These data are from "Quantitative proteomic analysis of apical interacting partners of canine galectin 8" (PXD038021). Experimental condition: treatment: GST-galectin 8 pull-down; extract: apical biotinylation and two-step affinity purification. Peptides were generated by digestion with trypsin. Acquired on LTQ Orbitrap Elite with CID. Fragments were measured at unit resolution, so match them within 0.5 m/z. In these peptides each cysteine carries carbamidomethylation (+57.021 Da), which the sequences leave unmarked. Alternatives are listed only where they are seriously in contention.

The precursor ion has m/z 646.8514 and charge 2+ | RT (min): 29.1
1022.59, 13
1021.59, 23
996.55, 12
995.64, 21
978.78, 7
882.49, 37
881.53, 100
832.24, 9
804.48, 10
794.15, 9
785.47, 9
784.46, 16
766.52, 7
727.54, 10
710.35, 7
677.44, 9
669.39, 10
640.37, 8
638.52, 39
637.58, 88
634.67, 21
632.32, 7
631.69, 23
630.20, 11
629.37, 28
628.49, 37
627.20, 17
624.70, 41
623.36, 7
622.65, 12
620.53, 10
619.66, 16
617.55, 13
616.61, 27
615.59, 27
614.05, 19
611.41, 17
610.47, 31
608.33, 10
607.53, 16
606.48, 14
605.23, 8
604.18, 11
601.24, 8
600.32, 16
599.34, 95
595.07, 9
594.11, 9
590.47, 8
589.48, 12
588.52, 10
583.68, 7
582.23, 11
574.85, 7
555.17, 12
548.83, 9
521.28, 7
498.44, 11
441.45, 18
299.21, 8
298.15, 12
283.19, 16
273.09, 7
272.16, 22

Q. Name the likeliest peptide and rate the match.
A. (+42.01)-AALNPGKPTEPR
Assignment confidence: 99%
Also possible: none

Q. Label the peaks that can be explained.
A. 881.53 y(8), 599.34 y(5), 637.58 p-H2O^2+, 882.49 y(8) isotope, 1021.59 b(10), 272.16 y(2), 995.64 y(9), 441.45 y(8)^2+, 600.32 y(5) isotope, 784.46 y(7), 1022.59 b(10) isotope, 298.15 b(3), 996.55 y(9) isotope, 498.44 y(9)^2+, 727.54 y(6), 785.47 y(7) isotope, 677.44 b(7)-NH3, 710.35 y(6)-NH3, 766.52 y(7)-H2O